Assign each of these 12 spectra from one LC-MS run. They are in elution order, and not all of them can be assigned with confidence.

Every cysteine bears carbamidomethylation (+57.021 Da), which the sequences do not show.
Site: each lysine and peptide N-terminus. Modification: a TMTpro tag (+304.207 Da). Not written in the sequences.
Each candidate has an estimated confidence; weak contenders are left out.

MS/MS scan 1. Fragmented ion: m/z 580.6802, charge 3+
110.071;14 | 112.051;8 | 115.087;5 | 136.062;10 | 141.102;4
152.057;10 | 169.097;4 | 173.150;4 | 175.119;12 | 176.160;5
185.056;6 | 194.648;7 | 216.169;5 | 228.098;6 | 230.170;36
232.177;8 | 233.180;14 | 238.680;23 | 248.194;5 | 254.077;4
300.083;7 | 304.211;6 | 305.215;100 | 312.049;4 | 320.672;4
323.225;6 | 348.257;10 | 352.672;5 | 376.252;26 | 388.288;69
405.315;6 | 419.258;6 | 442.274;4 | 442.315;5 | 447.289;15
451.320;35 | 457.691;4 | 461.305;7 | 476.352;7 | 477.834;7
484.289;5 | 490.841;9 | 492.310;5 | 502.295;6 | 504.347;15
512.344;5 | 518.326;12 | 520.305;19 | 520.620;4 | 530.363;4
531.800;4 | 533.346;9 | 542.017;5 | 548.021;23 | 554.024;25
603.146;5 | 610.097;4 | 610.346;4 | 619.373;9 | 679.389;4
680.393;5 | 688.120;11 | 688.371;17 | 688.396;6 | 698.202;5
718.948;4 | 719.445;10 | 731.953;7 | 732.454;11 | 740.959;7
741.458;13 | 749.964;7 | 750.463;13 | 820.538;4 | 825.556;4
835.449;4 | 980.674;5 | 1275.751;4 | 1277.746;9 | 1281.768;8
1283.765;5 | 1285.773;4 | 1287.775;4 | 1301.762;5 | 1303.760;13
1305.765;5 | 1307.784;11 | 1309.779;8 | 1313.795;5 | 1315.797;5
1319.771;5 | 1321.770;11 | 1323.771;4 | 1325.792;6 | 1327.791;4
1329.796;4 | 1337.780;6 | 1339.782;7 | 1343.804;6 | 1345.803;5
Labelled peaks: 305.22 is intact tag, 451.32 is y1+, 376.25 is b1+, 548.02 is precursor-H3PO4+++, 447.29 is b2+, 518.33 is b3+, 348.26 is a1+, 619.37 is b4+, 477.83 is y3++, 688.40 is b5-H3PO4+, 442.32 is y2++, 512.34 is y4-H3PO4++
First choice: AAATS[Phospho]AKK, 99%
Theoretical neutral mass: 1739.0164 Da | Order not fixed by the main ion series: none

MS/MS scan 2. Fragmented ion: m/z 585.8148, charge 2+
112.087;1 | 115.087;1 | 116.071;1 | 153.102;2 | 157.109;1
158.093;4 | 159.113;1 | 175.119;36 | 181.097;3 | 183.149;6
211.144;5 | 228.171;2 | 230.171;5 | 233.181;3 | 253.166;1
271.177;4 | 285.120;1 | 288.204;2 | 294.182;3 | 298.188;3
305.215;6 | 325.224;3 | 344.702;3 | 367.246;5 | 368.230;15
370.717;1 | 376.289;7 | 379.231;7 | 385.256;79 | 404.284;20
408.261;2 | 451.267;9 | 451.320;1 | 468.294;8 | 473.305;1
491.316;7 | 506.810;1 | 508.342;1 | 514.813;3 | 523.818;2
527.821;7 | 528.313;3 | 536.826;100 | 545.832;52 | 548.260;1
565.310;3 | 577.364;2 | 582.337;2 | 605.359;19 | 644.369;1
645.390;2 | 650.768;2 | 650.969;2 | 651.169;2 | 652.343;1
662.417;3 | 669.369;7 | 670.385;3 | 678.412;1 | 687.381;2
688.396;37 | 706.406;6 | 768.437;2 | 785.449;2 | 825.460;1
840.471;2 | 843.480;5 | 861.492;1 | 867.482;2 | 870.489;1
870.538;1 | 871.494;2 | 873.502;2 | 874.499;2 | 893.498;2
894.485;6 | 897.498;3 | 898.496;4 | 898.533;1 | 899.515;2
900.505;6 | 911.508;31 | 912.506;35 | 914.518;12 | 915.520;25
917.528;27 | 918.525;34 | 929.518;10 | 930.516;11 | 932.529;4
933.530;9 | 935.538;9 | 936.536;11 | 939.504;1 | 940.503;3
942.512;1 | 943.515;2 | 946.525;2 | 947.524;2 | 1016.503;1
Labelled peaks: 536.83 is precursor-H3PO4++, 385.26 is y3+, 688.40 is b4-H3PO4+, 175.12 is y1+, 404.28 is b1+, 605.36 is b3+, 368.23 is y3-NH3+, 468.29 is y4-H3PO4+, 376.29 is a1+, 491.32 is b2+, 669.37 is y6-H3PO4+, 305.22 is intact tag, 183.15 is int. PL-CO, 211.14 is int. PL, 367.25 is y3-H2O+, 271.18 is y2-NH3+, 158.09 is y1-NH3+, 582.34 is y5-H3PO4+, 288.20 is y2+, 785.45 is b5-H3PO4+, 577.36 is a3+, 112.09 is immonium R-NH3, 157.11 is y1-H2O+, 548.26 is y4-H2O+, 473.31 is b2-H2O+, 898.53 is b6-H3PO4+
First choice: VSNT[Phospho]PLR, 99%
Theoretical neutral mass: 1169.6130 Da | Order not fixed by the main ion series: none

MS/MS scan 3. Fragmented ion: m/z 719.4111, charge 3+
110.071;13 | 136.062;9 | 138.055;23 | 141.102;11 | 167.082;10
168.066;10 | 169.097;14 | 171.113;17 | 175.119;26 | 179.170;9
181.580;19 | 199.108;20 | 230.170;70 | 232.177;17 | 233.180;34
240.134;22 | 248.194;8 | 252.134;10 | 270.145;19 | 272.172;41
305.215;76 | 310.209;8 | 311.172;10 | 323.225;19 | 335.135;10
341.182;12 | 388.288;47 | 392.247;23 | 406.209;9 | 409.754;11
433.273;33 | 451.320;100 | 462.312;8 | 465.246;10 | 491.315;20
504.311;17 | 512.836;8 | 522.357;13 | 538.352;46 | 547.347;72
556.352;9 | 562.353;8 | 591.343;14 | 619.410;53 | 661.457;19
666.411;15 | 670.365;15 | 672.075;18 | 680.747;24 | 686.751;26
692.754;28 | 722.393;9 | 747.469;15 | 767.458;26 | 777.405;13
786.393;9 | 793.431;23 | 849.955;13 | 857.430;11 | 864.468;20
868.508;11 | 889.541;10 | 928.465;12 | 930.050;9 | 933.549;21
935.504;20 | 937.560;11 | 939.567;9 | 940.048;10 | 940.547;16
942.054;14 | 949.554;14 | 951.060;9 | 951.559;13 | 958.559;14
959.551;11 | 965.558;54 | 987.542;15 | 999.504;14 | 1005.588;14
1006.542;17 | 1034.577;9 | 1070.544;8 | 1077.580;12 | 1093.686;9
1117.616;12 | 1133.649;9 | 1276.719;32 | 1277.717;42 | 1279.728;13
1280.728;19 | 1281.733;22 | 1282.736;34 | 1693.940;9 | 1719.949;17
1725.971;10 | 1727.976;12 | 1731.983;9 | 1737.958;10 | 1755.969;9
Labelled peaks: 451.32 is y1+, 305.22 is intact tag, 547.35 is b5-H3PO4++, 965.56 is y6+, 538.35 is y2+, 767.46 is y4+, 686.75 is precursor-H3PO4+++, 392.25 is b1+, 491.32 is b2+, 666.41 is y3+, 868.51 is y5+, 1093.69 is b5-H3PO4+, 1034.58 is y7-H3PO4+, 512.84 is b4++, 462.31 is b3++
First choice: SVKTS[Phospho]PTTQSK, 99%
Theoretical neutral mass: 2155.2071 Da | Order not fixed by the main ion series: none

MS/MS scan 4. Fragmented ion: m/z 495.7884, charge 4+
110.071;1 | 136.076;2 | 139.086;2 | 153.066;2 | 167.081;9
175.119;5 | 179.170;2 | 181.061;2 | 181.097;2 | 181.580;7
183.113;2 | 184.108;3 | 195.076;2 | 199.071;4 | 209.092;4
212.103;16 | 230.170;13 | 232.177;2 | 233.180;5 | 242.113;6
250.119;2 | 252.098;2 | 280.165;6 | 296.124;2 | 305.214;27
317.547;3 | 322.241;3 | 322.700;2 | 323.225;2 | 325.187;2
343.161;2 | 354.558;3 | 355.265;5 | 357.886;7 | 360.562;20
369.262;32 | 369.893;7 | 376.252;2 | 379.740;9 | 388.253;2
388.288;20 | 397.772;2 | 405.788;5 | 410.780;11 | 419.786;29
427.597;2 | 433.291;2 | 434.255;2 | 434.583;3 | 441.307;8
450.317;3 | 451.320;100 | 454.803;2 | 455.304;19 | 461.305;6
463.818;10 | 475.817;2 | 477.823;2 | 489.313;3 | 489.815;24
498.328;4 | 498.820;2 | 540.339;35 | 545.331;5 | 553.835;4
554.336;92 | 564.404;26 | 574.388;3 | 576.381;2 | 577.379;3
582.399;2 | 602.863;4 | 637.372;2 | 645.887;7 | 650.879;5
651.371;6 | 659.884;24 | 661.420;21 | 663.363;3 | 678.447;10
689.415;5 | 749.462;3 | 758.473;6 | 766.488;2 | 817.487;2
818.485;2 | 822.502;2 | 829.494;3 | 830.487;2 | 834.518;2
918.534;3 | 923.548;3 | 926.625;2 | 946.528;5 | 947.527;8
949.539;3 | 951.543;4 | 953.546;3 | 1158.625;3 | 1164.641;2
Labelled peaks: 451.32 is y1+, 554.34 is b5-H3PO4++, 369.26 is b1++, 419.79 is b2++, 305.21 is intact tag, 564.40 is y2+, 489.82 is b4-H3PO4++, 659.88 is b7-H3PO4++, 661.42 is y3-NH3+, 455.30 is b3++, 212.10 is int. PN, 410.78 is b2-H2O++, 678.45 is y3+, 379.74 is y4-NH3++, 758.47 is y4-NH3+, 602.86 is b6-H3PO4++, 184.11 is int. PN-CO, 388.25 is y4++, 325.19 is int. PNL
First choice: KTAS[Phospho]EPNLK, 95%
Theoretical neutral mass: 1979.1274 Da | Order not fixed by the main ion series: S4-E5

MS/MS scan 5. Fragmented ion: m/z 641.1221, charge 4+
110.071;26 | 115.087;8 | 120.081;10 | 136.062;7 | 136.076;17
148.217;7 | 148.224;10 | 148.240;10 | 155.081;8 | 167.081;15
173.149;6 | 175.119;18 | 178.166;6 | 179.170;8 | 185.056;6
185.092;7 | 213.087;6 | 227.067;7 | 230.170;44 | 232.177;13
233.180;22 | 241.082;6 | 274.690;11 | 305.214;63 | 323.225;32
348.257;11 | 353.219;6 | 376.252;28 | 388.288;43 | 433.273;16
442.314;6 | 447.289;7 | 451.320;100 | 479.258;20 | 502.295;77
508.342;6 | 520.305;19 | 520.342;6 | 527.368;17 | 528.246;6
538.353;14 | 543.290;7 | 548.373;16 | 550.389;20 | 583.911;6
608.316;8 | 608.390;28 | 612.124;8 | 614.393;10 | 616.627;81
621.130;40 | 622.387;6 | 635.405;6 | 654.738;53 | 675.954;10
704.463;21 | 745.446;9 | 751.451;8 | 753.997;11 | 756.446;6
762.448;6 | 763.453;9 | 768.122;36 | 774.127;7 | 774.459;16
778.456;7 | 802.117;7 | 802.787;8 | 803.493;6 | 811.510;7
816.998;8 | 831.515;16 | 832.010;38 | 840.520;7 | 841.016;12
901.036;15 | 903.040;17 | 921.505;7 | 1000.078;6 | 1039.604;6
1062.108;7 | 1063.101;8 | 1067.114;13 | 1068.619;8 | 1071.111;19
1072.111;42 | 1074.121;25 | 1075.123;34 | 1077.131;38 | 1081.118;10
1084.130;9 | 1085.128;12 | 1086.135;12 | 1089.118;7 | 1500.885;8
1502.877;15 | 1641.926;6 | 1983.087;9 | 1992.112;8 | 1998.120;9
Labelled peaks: 451.32 is y1+, 616.63 is precursor-H3PO4++++, 502.30 is b3-H2O+, 305.21 is intact tag, 376.25 is b1+, 704.46 is y8++, 479.26 is b7-H3PO4++, 520.31 is b3+, 527.37 is y4++, 433.27 is b2+, 348.26 is a1+, 754.00 is y9++, 675.95 is y7++, 811.51 is y10++, 583.91 is y5++, 528.25 is b7++, 442.31 is y2++
First choice: AGSPS[Phospho]RDVGPSLGLKK, 60%; or AGS[Phospho]PSRDVGPSLGLKK, 40%

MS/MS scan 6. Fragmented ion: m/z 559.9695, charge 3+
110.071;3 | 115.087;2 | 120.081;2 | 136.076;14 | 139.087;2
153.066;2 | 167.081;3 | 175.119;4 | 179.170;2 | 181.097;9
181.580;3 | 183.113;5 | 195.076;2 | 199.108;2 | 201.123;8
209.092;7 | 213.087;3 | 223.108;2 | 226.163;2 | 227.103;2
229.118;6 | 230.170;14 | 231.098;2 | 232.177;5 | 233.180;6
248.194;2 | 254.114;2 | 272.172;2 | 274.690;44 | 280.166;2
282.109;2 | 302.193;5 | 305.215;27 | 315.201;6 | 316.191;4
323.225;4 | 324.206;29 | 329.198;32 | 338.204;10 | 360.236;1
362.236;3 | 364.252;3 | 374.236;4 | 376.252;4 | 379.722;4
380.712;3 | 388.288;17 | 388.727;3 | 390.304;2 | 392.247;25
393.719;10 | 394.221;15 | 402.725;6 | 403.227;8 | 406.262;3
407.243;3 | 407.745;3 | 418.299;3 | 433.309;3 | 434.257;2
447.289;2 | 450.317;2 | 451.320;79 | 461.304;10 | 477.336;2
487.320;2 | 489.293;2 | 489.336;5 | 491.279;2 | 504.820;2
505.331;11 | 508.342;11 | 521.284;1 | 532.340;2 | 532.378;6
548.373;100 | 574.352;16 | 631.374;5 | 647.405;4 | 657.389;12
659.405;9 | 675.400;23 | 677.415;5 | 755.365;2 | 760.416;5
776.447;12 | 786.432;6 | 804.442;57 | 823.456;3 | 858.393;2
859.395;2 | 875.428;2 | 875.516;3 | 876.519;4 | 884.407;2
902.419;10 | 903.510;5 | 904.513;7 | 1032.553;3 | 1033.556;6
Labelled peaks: 548.37 is y2+, 451.32 is y1+, 804.44 is b5-H3PO4+, 274.69 is y2++, 305.22 is intact tag, 392.25 is b1+, 675.40 is b4-H3PO4+, 574.35 is b3-H3PO4+, 505.33 is b2+, 902.42 is b5+, 659.41 is y3-H2O+, 201.12 is int. EV-CO, 209.09 is int. EP-H2O, 229.12 is int. EV, 903.51 is b6-H3PO4+, 677.42 is y3+, 213.09 is int. TE-H2O, 364.25 is a1+, 1032.55 is b7-H3PO4+, 433.31 is y1-H2O+, 231.10 is int. TE, 487.32 is b2-H2O+, 227.10 is int. EP, 755.37 is b4-H2O+, 477.34 is a2+, 884.41 is b5-H2O+, 199.11 is int. EP-CO, 226.16 is y1++
First choice: SLS[Phospho]TEVEPK, 95%; or SLST[Phospho]EVEPK, 5%
Theoretical neutral mass: 1676.8883 Da | Order not fixed by the main ion series: S3-E5

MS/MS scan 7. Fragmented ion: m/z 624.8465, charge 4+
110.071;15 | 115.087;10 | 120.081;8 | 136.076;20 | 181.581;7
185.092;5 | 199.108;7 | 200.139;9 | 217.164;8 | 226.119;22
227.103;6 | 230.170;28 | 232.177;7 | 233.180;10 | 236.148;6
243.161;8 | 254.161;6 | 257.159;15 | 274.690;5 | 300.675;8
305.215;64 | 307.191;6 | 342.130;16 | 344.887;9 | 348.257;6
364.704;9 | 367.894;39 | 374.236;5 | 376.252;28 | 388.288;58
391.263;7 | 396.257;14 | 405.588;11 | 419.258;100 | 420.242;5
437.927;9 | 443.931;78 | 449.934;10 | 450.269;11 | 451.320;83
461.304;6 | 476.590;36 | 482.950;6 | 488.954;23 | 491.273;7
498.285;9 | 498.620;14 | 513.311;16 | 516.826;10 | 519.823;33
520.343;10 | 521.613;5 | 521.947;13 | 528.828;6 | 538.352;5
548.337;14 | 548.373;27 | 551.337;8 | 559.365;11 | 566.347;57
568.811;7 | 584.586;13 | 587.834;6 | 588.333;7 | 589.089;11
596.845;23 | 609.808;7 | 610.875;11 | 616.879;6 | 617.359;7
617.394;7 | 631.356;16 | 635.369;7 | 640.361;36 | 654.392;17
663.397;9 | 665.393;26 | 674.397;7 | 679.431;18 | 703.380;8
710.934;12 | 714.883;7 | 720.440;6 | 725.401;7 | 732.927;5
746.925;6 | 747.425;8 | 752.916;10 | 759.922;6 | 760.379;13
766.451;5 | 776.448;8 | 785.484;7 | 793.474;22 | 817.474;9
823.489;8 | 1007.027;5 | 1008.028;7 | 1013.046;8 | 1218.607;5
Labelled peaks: 451.32 is y1+, 305.22 is intact tag, 566.35 is y2+, 476.59 is b7+++, 640.36 is y8-H2O++, 376.25 is b1+, 665.39 is b7-H3PO4++, 793.47 is y4+, 136.08 is immonium Y, 679.43 is y3+, 513.31 is b2+, 257.16 is b2++, 110.07 is immonium H, 548.34 is y2-H2O+, 516.83 is b4++, 344.89 is b4+++, 300.68 is b3++, 747.43 is b8-H3PO4++ iso1, 551.34 is b5-H3PO4++, 776.45 is y4-NH3+, 348.26 is a1+, 746.93 is b8-H3PO4++
First choice: AHSKS[Phospho]LDYLNLDK, 95%
Theoretical neutral mass: 2495.3607 Da | Order not fixed by the main ion series: S5-D7, Y8-L9

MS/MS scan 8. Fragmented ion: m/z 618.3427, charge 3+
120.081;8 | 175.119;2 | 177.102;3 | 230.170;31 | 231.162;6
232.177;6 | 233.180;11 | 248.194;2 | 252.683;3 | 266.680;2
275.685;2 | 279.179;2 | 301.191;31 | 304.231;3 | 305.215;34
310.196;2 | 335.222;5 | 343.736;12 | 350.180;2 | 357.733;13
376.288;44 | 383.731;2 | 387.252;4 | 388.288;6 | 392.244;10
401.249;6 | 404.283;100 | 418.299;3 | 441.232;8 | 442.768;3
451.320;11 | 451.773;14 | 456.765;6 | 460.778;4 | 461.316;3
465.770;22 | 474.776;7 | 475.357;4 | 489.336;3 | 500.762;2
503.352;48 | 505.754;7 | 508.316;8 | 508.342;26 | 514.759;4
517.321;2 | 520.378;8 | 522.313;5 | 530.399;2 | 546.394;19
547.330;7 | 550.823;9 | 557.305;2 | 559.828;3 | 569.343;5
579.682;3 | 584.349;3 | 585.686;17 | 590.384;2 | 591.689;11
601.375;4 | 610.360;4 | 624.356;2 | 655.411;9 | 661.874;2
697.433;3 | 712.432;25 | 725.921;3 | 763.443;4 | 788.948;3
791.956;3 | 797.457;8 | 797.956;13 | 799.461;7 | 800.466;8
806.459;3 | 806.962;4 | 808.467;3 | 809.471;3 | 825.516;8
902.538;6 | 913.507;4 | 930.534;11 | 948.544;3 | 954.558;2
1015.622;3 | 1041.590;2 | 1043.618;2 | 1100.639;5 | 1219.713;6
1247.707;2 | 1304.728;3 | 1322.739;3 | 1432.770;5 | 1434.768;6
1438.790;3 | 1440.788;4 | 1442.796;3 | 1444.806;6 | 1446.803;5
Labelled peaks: 305.22 is intact tag, 301.19 is b3-H3PO4++, 508.34 is y2+, 712.43 is y4+, 465.77 is b6-H3PO4++, 585.69 is precursor-H3PO4+++, 357.73 is b4-H3PO4++, 451.32 is y1+, 930.53 is b6-H3PO4+, 655.41 is y3+, 550.82 is b8-H3PO4++, 120.08 is immonium F, 441.23 is b5-H2O++, 825.52 is y5+, 505.75 is b6-H2O++, 231.16 is b1++, 401.25 is b5-H3PO4++, 1100.64 is b8-H3PO4+, 522.31 is b7-H3PO4++, 514.76 is b6++, 601.38 is b3-H3PO4+, 461.32 is b1+, 1304.73 is b10-H3PO4+, 1041.59 is y7+, 954.56 is y6+, 624.36 is b9-H3PO4++, 1247.71 is b9-H3PO4+, 350.18 is b3++, 1043.62 is b7-H3PO4+, 266.68 is b2++
First choice: RAS[Phospho]LSEIGFGK, 99%
Theoretical neutral mass: 1852.0105 Da | Order not fixed by the main ion series: none

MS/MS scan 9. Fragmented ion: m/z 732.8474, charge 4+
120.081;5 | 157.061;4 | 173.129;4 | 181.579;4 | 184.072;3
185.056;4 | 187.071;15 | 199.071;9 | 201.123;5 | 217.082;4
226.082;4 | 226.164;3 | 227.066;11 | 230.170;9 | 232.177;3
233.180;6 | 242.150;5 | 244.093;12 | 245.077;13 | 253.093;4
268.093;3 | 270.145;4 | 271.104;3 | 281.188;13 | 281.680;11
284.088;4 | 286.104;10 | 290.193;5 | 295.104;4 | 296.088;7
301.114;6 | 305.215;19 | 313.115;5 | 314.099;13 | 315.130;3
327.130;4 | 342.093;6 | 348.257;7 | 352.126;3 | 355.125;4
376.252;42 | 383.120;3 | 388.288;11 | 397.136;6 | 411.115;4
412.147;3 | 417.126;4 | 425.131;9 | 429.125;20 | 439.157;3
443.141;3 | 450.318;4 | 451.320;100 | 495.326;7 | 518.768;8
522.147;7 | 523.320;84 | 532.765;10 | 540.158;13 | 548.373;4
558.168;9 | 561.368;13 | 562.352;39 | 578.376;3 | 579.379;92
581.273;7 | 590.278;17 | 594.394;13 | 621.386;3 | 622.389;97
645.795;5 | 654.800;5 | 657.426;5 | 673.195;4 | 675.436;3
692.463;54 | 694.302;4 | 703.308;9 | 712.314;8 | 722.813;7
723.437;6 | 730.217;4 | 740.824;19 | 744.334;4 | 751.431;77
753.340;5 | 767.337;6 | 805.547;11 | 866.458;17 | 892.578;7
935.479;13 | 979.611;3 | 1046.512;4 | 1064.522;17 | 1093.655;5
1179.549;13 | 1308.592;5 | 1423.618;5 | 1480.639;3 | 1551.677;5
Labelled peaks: 451.32 is y1+, 622.39 is b3+, 579.38 is y2+, 523.32 is b2+, 751.43 is b4+, 692.46 is y3+, 376.25 is b1+, 562.35 is y2-NH3+, 305.22 is intact tag, 1064.52 is b7-H3PO4+, 866.46 is b5+, 187.07 is int. GE, 594.39 is a3+, 1179.55 is b8-H3PO4+, 245.08 is int. ED, 935.48 is b6-H3PO4+, 561.37 is y2-H2O+, 244.09 is int. DGA, 281.68 is y2-NH3++, 805.55 is y4+, 227.07 is int. ED-H2O, 892.58 is y5+, 495.33 is a2+, 348.26 is a1+, 723.44 is a4+, 301.11 is int. DGAG, 1423.62 is b10-H3PO4+, 201.12 is int. SL, 120.08 is immonium F, 290.19 is y2++, 1093.66 is y8+, 1308.59 is b9-H3PO4+, 1551.68 is b12-H3PO4+, 242.15 is int. LQ, 217.08 is int. ED-CO, 417.13 is int. DEDG, 173.13 is int. SL-CO, 1480.64 is b11-H3PO4+, 979.61 is y6+, 675.44 is y3-NH3+, 315.13 is int. GAGE, 226.16 is y1++
First choice: AFVEDS[Phospho]EDEDGAGEGGSSLLQK, 99%
Theoretical neutral mass: 2927.3571 Da | Order not fixed by the main ion series: S6-E14

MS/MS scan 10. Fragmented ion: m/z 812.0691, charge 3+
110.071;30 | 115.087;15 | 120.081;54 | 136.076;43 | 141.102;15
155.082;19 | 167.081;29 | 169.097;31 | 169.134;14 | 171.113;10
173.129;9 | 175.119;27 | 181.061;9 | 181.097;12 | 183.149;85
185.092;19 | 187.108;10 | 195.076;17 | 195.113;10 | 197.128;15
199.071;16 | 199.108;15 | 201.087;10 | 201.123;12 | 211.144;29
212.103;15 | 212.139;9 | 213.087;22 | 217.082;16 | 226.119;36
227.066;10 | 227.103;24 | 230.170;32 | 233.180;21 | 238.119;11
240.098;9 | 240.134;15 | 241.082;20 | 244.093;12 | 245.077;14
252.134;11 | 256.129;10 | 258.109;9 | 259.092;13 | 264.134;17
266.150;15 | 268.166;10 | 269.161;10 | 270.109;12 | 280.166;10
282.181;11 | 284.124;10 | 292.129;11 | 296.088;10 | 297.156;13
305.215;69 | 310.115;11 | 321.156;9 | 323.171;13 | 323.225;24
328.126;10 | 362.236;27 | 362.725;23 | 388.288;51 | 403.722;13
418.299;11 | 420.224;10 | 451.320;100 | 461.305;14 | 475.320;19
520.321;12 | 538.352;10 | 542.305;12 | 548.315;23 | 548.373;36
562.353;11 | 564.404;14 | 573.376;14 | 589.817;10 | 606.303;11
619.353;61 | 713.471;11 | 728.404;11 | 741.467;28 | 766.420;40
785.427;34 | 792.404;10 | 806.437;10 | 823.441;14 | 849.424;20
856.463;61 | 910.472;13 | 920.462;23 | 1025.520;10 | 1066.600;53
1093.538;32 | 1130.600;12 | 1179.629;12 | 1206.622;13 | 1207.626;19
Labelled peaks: 305.22 is intact tag, 619.35 is b3+, 856.46 is y10-CH4SO+, 120.08 is immonium F, 1066.60 is y12-CH4SO+, 766.42 is b4+, 785.43 is y9-CH4SO+, 1093.54 is b8-H3PO4+, 175.12 is y1+, 362.24 is b1+, 920.46 is y10+, 548.32 is b2+, 849.42 is y9+, 823.44 is b5+, 1206.62 is b9-H3PO4+, 910.47 is b6+, 542.31 is y6-CH4SO+, 1130.60 is y12+, 520.32 is a2+, 728.40 is y8-CH4SO+, 606.30 is y6+, 792.40 is y8+
First choice: GWAFGSNS[Phospho]LPIAGSVGM[Oxidation]GVAR, 90%; or GWAFGS[Phospho]NSLPIAGSVGM[Oxidation]GVAR, 5%
Theoretical neutral mass: 2433.1837 Da | Order not fixed by the main ion series: N7-L9, P10-I11, S14-V15, G16-A20

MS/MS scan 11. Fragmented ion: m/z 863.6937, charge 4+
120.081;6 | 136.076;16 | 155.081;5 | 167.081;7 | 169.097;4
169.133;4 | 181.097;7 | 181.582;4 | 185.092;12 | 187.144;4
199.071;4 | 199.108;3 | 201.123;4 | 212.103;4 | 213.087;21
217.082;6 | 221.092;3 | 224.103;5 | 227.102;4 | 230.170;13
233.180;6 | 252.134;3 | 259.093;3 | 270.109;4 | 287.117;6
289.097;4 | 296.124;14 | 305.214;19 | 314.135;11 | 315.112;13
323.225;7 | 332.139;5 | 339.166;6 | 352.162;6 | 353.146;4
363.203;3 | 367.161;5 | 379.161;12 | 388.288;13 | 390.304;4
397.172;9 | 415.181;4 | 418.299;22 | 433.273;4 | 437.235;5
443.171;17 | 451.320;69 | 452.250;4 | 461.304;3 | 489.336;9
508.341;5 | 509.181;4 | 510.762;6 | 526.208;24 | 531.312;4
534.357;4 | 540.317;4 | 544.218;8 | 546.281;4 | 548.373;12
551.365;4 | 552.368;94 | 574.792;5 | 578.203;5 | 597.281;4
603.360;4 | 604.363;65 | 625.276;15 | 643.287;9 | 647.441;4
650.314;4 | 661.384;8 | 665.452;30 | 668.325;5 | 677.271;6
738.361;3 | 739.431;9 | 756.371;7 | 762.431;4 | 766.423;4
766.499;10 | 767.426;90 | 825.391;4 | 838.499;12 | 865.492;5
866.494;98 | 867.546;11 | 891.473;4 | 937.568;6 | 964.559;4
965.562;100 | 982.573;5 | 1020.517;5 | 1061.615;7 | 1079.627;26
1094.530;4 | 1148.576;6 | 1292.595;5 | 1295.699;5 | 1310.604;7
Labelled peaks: 965.56 is b6+, 866.49 is b5+, 552.37 is y2+, 767.43 is b4+, 451.32 is y1+, 604.36 is b3+, 665.45 is y3+, 1079.63 is y7+, 418.30 is b1+, 213.09 is int. PD, 305.21 is intact tag, 443.17 is int. PGCQ, 136.08 is immonium Y, 296.12 is int. SEP-H2O, 315.11 is int. PGC, 838.50 is a5+, 185.09 is int. PD-CO, 314.14 is int. SEP, 867.55 is y5+, 766.50 is y4+, 739.43 is a4+, 643.29 is int. PGCQTV, 489.34 is b2+, 544.22 is int. PGCQT, 1061.62 is y7-H2O+, 181.10 is int. PT-H2O, 937.57 is a6+, 217.08 is int. SE, 155.08 is int. PG, 982.57 is y6+, 1295.70 is y9+, 534.36 is y2-H2O+, 390.30 is a1+, 531.31 is y7-H2O++, 227.10 is int. EP, 415.18 is int. PDTT, 647.44 is y3-H2O+, 289.10 is int. CQ, 540.32 is y7++, 964.56 is y6-H2O+, 201.12 is int. TV, 199.07 is int. SE-H2O, 199.11 is int. PT
First choice: LADYVVPGCQTVLS[Phospho]PTASEPDTTLTK, 75%; or LADYVVPGCQT[Phospho]VLSPTASEPDTTLTK, 15%; or LADYVVPGCQTVLSPT[Phospho]ASEPDTTLTK, 5%

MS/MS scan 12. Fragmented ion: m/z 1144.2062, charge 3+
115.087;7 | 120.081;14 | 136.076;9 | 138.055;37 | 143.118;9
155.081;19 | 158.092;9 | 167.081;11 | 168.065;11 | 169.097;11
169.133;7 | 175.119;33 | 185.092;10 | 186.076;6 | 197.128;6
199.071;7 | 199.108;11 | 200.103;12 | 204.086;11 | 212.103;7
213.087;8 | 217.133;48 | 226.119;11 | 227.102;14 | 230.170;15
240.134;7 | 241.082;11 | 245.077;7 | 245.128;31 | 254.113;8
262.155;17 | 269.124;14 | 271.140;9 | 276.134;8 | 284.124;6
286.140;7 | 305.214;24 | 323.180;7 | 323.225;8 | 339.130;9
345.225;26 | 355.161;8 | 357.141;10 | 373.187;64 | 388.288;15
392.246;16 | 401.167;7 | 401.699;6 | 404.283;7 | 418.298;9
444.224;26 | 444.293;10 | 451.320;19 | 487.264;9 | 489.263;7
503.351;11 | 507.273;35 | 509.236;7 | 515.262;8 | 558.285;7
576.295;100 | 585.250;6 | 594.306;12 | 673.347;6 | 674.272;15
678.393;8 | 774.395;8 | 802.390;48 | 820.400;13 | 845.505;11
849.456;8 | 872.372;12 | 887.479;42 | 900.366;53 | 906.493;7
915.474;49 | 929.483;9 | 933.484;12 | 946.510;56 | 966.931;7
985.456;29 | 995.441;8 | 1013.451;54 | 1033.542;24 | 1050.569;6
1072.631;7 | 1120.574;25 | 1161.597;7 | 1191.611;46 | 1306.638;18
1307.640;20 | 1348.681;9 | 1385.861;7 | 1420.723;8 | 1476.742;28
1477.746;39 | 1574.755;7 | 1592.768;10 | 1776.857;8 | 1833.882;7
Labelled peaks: 576.30 is b3-H3PO4+, 373.19 is int. PFQ, 946.51 is y9+, 1013.45 is b6+, 900.37 is b5+, 915.47 is b6-H3PO4+, 217.13 is int. PF-CO, 802.39 is b5-H3PO4+, 1191.61 is y12+, 1477.75 is y15+ iso1, 507.27 is b2+, 175.12 is y1+, 245.13 is int. PF, 985.46 is a6+, 1476.74 is y15+, 345.23 is y3+, 444.22 is int. PFQA, 1120.57 is y11+, 1033.54 is y10+, 305.21 is intact tag, 1307.64 is y13+ iso1, 155.08 is int. GP, 1306.64 is y13+, 392.25 is b1+, 674.27 is b3+, 269.12 is int. PGN, 120.08 is immonium F, 227.10 is int. PE, 200.10 is int. QA, 872.37 is a5+, 167.08 is int. PS-H2O, 226.12 is int. AGP, 199.11 is int. PE-CO, 357.14 is int. GPSD, 444.29 is y4+, 185.09 is int. PS, 158.09 is y1-NH3+, 271.14 is int. QAA, 929.48 is y9-NH3+, 995.44 is b6-H2O+, 515.26 is int. PFQAA, 276.13 is int. FQ, 849.46 is y8+, 678.39 is y6+, 286.14 is int. DGL, 401.17 is int. DGLD, 489.26 is b2-H2O+, 1574.76 is y16-NH3+, 585.25 is int. PSDGLD, 673.35 is b4-H3PO4+
First choice: SDS[Phospho]PEIPFQAAAGPSDGLDASSPGNSFVGLR, 99%
Theoretical neutral mass: 3429.6050 Da | Order not fixed by the main ion series: P4-E5, P7-D16, G17-L18, G24-N25, S26-F27, G29-L30

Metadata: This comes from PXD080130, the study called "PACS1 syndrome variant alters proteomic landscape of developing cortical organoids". The sample was obtained from Homo sapiens. Sample conditions: material: cortical organoids. The protease here was trypsin. Spectra were acquired by HCD fragmentation; the instrument was Orbitrap Fusion Lumos.